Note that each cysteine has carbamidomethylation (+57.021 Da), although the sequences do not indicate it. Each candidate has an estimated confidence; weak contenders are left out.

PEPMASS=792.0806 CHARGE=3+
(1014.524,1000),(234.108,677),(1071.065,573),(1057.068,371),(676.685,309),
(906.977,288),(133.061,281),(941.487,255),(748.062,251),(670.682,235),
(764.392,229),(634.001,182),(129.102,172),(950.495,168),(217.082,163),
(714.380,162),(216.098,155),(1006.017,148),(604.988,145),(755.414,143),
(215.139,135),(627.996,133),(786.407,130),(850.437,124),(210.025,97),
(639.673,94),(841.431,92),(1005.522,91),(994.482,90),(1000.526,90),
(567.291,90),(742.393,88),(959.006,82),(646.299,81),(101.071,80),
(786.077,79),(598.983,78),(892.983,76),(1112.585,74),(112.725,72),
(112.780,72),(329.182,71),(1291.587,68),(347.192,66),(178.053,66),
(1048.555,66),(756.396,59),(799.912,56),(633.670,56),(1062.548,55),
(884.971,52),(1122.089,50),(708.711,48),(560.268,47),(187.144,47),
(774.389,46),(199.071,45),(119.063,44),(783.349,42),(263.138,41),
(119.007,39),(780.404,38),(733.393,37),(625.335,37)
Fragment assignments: 101.07: imm(Q), 133.06: y1+, 187.14: internal TL-CO, 215.14: internal TL, 216.10: y2-H2O+, 217.08: y2-NH3+, 234.11: y2+, 329.18: y3-H2O+, 347.19: y3+, 755.41: b6+, 764.39: b13++, 786.08: prec-H2O+++, 786.41: prec-NH3+++, 799.91: b14++, 841.43: b15-H2O++, 850.44: b15++, 906.98: b16++, 941.49: b17-H2O++, 950.50: b17++, 1005.52: b18-H2O++, 1006.02: b18-NH3++, 1014.52: b18++, 1062.55: b19-NH3++, 1071.07: b19++, 1112.59: b20-H2O++
Peptide: KNQIRDARKACADATLSQITN
Match confidence: high
Mods: only the fixed ones; Molecular formula: C96H168N34O34S; Cleavages seen: 9 of 20; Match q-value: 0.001; Protein match: Guanine nucleotide-binding protein G(I)/G(S)/G(T) subunit beta-1 (GNB1, P62873); Position in protein: 15-35; Observed mass: 2373.220 Da

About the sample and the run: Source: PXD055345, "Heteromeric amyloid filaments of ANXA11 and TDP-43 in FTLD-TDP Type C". Taxon: Homo sapiens. Sarkosyl-insoluble filaments were extracted from cortex of individuals with FTLD-TDP Type C and analysed by chymotryptic peptide mass spectrometry. The aim was to identify the proteins that make up the filaments, including ANXA11 together with TDP-43. Runs are STAGE-tip peptide fractions from two individuals. The sample: material: prefrontal cortex, sarkosyl-insoluble filament extract; clinical group: FTLD-TDP type C; extract: sarkosyl-insoluble, chymotrypsin digest; fraction: 1. Proteins were cut into peptides with chymotrypsin. Note that the data were acquired on Q Exactive Plus with HCD fragmentation.